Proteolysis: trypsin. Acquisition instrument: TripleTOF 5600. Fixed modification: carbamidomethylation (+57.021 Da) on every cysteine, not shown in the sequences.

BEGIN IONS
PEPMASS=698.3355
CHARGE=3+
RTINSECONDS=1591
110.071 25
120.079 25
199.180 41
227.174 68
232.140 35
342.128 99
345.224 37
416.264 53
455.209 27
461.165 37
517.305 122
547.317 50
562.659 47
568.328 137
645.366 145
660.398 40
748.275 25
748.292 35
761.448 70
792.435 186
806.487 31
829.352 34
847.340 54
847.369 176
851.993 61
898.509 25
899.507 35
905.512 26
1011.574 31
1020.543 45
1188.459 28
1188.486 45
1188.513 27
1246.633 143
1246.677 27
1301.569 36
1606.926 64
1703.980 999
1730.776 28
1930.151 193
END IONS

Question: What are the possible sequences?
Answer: TPM(ox)TDWVPEDIFQTALGR
Confidence: 99%
Lower-ranked matches: n/a

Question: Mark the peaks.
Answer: 792.435 [y7]; 847.369 [b7]; 645.366 [y6]; 1246.633 [y11]; 517.305 [y5]; 342.128 [int(PED)]; 416.264 [y4]; 1188.486 [b10]; 1020.543 [y9]; 345.224 [y3]; 461.165 [int(PM(ox)TD)]; 1301.569 [b11]; 232.140 [y2]; 748.292 [b6]; 829.352 [b7-H2O]; 1730.776 [b15-H2O]; 455.209 [int(PEDI)]; 905.512 [y8]; 120.079 [imm(F)]

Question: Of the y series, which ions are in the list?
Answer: y2, y3, y4, y5, y6, y7, y8, y9 and y11.

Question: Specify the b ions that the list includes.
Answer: b6, b7, b10 and b11.